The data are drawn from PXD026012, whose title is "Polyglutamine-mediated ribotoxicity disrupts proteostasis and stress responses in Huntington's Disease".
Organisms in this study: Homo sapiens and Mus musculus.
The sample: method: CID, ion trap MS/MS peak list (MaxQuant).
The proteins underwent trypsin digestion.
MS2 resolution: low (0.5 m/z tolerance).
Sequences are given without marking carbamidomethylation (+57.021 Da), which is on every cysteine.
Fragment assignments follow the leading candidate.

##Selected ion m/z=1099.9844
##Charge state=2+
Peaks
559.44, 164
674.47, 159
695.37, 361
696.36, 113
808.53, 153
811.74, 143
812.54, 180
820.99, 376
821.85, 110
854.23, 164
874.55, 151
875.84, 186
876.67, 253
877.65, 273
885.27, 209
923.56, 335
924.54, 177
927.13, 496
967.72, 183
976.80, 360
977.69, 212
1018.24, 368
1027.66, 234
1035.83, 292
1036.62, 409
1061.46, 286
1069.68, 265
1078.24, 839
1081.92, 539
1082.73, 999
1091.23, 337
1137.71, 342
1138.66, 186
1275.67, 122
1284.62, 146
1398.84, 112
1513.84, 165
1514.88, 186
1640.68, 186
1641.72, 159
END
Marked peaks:
y_5: 559.44
y_6 +D: 674.47
y_8 +AE: 874.55
y_16(2+): 923.56
b_7: 854.23
b_14: 1640.68
b_8-H3PO4: 885.27
parent-H2O(2+): 1091.23
b_14 iso1: 1641.72
Rank 1: S[Phospho]GEDEQQEQTIAEDLVVTK
Confidence: tentative, 55%
Other possibilities: SGEDEQQEQT[Phospho]IAEDLVVTK, doubtful, 20%; something unlisted, doubtful, 25%
The doubt is over which residue is modified.